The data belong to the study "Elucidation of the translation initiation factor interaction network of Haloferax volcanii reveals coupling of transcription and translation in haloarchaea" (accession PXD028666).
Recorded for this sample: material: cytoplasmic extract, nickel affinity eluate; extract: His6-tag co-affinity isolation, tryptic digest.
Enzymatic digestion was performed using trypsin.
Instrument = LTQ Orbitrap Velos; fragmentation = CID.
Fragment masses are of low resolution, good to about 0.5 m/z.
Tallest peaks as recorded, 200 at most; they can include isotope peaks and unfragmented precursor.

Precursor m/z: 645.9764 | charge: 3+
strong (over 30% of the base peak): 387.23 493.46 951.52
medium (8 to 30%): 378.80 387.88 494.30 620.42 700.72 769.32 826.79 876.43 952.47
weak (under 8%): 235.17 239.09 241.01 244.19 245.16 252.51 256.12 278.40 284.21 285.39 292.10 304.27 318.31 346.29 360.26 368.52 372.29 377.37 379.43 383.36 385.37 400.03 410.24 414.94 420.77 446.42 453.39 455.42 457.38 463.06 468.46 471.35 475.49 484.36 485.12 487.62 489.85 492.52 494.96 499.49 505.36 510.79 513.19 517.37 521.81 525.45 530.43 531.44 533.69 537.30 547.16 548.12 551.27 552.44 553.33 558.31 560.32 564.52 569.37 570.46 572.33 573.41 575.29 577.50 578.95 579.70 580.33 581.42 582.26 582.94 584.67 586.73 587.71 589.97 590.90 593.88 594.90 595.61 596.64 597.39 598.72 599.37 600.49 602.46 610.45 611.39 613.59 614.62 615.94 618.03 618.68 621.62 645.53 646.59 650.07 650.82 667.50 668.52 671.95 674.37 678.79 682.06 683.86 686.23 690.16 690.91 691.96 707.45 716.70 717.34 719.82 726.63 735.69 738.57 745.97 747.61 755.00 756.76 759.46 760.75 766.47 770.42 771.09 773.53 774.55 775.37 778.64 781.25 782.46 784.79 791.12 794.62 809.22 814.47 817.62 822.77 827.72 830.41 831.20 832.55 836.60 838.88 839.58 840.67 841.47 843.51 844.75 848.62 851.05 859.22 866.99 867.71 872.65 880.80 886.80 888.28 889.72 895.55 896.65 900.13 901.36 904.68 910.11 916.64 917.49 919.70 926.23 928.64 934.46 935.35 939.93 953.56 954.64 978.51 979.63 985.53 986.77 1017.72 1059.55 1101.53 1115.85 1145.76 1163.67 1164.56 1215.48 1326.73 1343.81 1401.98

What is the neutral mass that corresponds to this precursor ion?
1934.907 Da, where the mass equals 3 times (m/z − 1.00728).

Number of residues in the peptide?
18 residues long.

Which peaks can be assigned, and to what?
773.53 (y7), 387.23 (y7²⁺), 985.53 (y9 +PD), 493.46 (y9²⁺), 700.72 (y13²⁺), 769.32 (y14²⁺ +H), 826.79 (y15²⁺ +D), 537.30 (b5), 836.60 (b8 +GIE), 951.52 (b9 +D), 1163.67 (b11 +PD), 952.47 (b9 M+1)

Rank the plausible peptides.
NAVDHGIEDPDVREANGK (99%)

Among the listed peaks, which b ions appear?
b5, b8, b9 and b11.

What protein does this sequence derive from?
Chemotaxis protein CheA (JK351_00575, A0A8T5C7R0), residues 471 to 488.

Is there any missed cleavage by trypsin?
1 missed: after R13.

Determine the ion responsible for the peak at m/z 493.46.
At m/z 493.46: y9²⁺, corresponding to the last 9 residues (PDVREANGK), charge 2+.